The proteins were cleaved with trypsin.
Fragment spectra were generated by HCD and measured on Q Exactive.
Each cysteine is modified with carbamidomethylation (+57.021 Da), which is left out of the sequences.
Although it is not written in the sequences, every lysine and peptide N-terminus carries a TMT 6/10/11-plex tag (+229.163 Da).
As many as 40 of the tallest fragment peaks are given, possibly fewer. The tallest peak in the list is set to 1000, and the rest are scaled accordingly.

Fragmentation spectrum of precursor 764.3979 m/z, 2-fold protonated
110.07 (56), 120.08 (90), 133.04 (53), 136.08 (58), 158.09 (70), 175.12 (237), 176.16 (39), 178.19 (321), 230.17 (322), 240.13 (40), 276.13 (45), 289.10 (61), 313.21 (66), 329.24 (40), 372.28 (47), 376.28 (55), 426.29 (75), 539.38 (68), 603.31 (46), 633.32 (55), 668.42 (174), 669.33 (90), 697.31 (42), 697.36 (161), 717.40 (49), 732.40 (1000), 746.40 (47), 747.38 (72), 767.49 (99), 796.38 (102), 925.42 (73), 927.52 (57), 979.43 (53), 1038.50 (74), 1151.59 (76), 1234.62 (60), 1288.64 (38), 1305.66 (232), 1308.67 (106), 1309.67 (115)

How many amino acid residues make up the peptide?
Its length is 10 residues.

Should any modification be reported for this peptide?
Yes, the following: oxidation on M1.

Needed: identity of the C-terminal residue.
R = arginine.

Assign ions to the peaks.
m/z 120.08: imm(F)
m/z 133.04: imm(C(cam))
m/z 158.09: y(1)-NH3
m/z 175.12: y(1)
m/z 230.17: cleaved tag
m/z 426.29: b(2)-CH4SO
m/z 539.38: b(3)-CH4SO
m/z 668.42: b(4)-CH4SO
m/z 697.31: y(5)
m/z 732.40: precursor-CH4SO++
m/z 767.49: b(5)-CH4SO
m/z 796.38: y(6)
m/z 925.42: y(7)
m/z 927.52: b(6)-CH4SO
m/z 1038.50: y(8)
m/z 1151.59: y(9)

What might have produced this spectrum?
M(ox)LLEVCQFSR, very high

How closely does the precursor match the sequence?
The expected m/z is 764.3967, making the error +1.6 ppm.

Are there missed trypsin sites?
No site was missed.

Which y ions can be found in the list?
y1, y5, y6, y7, y8 and y9.

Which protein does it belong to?
Spectrin beta chain, erythrocytic (SPTB, P11277), residues 2007 to 2016.